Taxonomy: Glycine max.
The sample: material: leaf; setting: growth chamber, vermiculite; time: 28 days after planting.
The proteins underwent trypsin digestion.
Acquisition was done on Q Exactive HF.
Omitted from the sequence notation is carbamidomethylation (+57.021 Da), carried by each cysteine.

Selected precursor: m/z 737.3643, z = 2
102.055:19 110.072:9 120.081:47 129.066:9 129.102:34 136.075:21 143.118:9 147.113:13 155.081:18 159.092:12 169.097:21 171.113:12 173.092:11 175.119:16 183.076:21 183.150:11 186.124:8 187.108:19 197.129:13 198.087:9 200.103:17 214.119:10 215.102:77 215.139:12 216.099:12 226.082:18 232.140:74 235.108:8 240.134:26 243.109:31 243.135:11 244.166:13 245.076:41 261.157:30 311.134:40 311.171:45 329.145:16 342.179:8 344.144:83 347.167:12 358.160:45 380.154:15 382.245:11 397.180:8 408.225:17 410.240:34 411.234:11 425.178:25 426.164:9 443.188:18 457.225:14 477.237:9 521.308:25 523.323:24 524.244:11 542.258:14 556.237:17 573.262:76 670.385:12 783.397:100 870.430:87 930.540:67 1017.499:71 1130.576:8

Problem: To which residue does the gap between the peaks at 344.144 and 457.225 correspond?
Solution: The gap amounts to 113.081; the matching residue is leucine or isoleucine (L/I) at residue mass 113.084.

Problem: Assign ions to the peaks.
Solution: {"imm. E": 102.055, "imm. F": 120.081, "y1": 175.119, "a2": 187.108, "b2": 215.102, "internal-EL-CO": 215.139, "y2": 232.140, "internal-FS": 235.108, "internal-EL": 243.135, "internal-DE": 245.076, "internal-LF": 261.157, "b3": 344.144, "y3": 347.167, "internal-DEL": 358.160, "b4": 457.225, "internal-ELFS": 477.237, "y5-NH3": 556.237, "y5": 573.262, "y7": 783.397, "y8": 870.430, "y9": 1017.499, "y10": 1130.576}

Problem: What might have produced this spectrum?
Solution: VDELFSPIPEDGR
P(correct): 99%
Runners-up: -

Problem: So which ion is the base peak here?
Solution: m/z: 783.397 | Ion: y7 | Description: the last 7 residues (PIPEDGR), charge 1+

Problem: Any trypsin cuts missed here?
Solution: None present.

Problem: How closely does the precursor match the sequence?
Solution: From the calculated m/z, 737.3646, an error of -0.5 ppm follows.